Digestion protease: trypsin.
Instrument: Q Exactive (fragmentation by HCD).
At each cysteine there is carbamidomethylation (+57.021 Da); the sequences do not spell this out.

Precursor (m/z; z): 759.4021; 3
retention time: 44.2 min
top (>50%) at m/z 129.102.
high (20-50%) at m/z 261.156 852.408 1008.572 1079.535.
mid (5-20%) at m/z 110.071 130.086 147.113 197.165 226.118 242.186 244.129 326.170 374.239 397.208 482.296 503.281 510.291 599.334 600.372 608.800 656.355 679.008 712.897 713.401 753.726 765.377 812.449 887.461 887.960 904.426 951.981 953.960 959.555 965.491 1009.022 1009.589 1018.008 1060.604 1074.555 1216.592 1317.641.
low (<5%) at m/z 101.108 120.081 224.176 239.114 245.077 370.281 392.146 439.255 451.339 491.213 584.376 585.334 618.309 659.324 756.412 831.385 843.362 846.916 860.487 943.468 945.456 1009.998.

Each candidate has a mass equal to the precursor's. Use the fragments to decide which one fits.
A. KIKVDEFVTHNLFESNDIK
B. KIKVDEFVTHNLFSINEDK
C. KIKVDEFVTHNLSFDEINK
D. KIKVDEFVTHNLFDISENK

C, that is, KIKVDEFVTHNLSFDEINK.

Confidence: confident
Peak labels: 101.108 a1, 110.071 imm. H, 120.081 imm. F, 129.102 y1-H2O, 130.086 y1-NH3, 147.113 y1, 224.176 b2-H2O, 239.114 int TH, 242.186 b2, 244.129 y2-NH3, 245.077 int DE, 261.156 y2, 370.281 b3, 374.239 y3, 392.146 int DEF, 451.339 b4-H2O, 491.213 int VDEF, 503.281 y4, 584.376 b5, 599.334 b10++, 608.800 y10++, 618.309 y5, 656.355 b11++, 659.324 y11++, 679.008 y17+++, 712.897 b12++, 713.401 b12++ isotope, 753.726 p-NH3+++, 756.412 b13++, 765.377 y6, 846.916 y14++, 852.408 y7, 860.487 b7, 887.461 b15++, 887.960 b15++ isotope, 904.426 y15++, 943.468 b16-NH3++, 945.456 y16-NH3++, 951.981 b16++, 953.960 y16++, 959.555 b8, 965.491 y8, 1018.008 y17++, 1060.604 b9, 1074.555 y18++, 1079.535 y9, 1216.592 y10, 1317.641 y11
Likely interfering peptide: APLDIPVPDPVKEK, 2+, precursor 759.43. Ions: 397.208 b4, 510.291 b5, 600.372 y5, 812.449 y7, 1008.572 y9